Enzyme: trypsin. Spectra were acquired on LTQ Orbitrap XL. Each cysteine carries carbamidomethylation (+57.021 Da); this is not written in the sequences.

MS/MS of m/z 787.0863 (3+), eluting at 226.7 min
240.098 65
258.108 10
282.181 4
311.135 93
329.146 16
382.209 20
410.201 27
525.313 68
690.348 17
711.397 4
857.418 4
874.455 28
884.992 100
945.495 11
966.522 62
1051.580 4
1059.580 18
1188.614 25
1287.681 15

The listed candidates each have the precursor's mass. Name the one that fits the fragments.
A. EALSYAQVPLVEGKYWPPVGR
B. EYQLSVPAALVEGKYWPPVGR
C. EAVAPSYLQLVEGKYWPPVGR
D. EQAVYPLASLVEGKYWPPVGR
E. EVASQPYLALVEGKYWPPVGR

D.

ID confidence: confident, 99%
Ion assignments: b2-H2O at 240.098 | b2 at 258.108 | internal PLA at 282.181 | b3-H2O at 311.135 | b3 at 329.146 | b4-H2O at 410.201 | y5 at 525.313 | y6 at 711.397 | y7 at 874.455 | y16^2 at 884.992 | y17^2 at 966.522 | y19^2 at 1051.580 | y9 at 1059.580 | y10 at 1188.614 | y11 at 1287.681